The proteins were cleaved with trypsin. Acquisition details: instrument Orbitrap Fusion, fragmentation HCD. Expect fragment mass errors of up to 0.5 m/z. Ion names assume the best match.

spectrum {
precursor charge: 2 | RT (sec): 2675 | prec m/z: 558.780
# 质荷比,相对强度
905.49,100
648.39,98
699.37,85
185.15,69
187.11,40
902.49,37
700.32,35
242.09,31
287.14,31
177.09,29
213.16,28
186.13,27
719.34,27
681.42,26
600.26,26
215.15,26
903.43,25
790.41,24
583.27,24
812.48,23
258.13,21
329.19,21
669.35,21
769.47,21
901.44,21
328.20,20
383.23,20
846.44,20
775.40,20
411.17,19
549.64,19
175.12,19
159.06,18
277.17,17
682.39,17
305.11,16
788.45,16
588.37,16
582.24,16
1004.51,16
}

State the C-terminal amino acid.
Residue: serine (S).

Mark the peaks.
177.09 -> y2 +AS; 305.11 -> y3 +Q; 788.45 -> y8; 258.13 -> b2 +QE; 329.19 -> b3 +A; 600.26 -> b6 +VGD; 699.37 -> b7 +V; 812.48 -> b8 +I; 159.06 -> y2-H2O; 287.14 -> y3-H2O; 411.17 -> b4-NH3; 582.24 -> b6-H2O; 583.27 -> b6-NH3; 681.42 -> b7-H2O; 549.64 -> prec-H2O^2+; 700.32 -> b7 M+1

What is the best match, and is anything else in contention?
QEAVGDVIQAS (prob. 0.99)

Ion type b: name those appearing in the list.
b2, b3, b6, b7 and b8.